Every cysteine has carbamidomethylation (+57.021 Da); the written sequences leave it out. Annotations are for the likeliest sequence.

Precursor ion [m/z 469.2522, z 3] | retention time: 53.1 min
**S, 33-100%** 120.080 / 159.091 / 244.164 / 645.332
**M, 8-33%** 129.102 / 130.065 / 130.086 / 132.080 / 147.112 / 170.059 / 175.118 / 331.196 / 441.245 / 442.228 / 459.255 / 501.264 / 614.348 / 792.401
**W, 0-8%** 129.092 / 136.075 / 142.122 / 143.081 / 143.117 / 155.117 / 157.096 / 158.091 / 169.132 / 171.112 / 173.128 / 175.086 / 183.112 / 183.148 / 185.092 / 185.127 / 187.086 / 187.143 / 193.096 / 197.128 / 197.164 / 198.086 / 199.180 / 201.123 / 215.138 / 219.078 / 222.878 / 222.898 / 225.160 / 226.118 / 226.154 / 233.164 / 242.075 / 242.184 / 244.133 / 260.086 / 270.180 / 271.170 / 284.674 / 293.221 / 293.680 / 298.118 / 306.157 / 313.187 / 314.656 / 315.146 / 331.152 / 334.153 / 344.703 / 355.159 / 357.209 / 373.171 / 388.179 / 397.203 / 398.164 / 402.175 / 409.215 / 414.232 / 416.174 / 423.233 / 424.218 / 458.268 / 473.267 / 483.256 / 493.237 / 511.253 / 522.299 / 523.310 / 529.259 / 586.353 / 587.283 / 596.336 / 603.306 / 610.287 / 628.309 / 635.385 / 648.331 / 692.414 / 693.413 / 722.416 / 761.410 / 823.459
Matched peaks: 147.112 [y(1)], 244.164 [y(2)], 331.196 [y(3)], 459.255 [y(4)], 645.332 [y(5)], 792.401 [y(6)], 242.184 [b(2)], 357.209 [b(3)], 414.232 [b(4)], 501.264 [b(5)], 614.348 [b(6)], 761.410 [b(7)], 129.102 [y(1)-H2O], 130.086 [y(1)-NH3], 226.154 [y(2)-H2O], 313.187 [y(3)-H2O], 157.096 [y(3)-H2O(2+)], 441.245 [y(4)-H2O], 442.228 [y(4)-NH3], 628.309 [y(5)-NH3], 314.656 [y(5)-NH3(2+)], 225.160 [b(2)-NH3], 397.203 [b(4)-NH3], 483.256 [b(5)-H2O], 596.336 [b(6)-H2O], 473.267 [a(5)], 586.353 [a(6)], 173.128 [int(SL-CO)], 183.112 [int(SL-H2O)], 185.092 [int(SP)], 201.123 [int(SL)], 242.075 [int(DGS-H2O)], 260.086 [int(DGS)], 306.157 [int(FW-CO)], 315.146 [int(WQ)], 334.153 [int(FW)], 373.171 [int(DGSL)], 388.179 [int(KDGS)], 402.175 [int(WQS)], 120.080 [immonium F], 159.091 [immonium W]
Rank 1: LKDGSLFWQSPK
How sure: 0.99
Modifications: none; Calculated monoisotopic mass: 1404.7402 Da; Precursor error: -3.8 ppm; Share of listed intensity explained: 70%; Bonds covered: 10 of 11; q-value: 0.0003; From protein: Ubiquitin-like modifier-activating enzyme 6 (Uba6, Q8C7R4); Species: Mus musculus; Order not fixed by the main ion series: L1-K2

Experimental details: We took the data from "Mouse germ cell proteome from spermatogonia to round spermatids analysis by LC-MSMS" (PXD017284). Organism: Mus musculus. The sample: material: male germ cells; fraction: fraction 5. Proteins were cut into peptides with trypsin. Instrument: Q Exactive HF (fragmentation by HCD).